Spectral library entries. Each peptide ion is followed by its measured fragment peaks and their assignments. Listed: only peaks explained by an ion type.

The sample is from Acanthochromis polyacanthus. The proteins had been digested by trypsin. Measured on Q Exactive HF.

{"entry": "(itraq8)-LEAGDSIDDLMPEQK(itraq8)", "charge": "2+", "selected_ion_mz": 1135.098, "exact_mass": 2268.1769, "ms2": {"805.470": [100.00, "y4"], "418.294": [70.81, "b1"], "547.337": [57.93, "b2"], "451.316": [42.01, "y1"], "790.423": [41.74, "b5"], "1220.592": [38.96, "b9"], "305.210": [28.74, "intact tag"], "618.373": [26.92, "b3"], "1464.720": [24.34, "b11"], "1333.678": [24.13, "b10"], "1105.567": [19.20, "b8"], "579.375": [16.44, "y2"], "936.511": [15.84, "y5"], "355.162": [13.76, "internal PEQ"], "1049.594": [13.38, "y6"], "877.455": [13.14, "b6"], "390.300": [12.46, "a1"], "1164.621": [10.35, "y7"], "562.347": [10.14, "y2-NH3"], "519.343": [9.11, "a2"], "675.395": [8.77, "b4"], "227.102": [8.74, "internal PE"], "990.539": [7.25, "b7"]}}
Probability correct: 0.99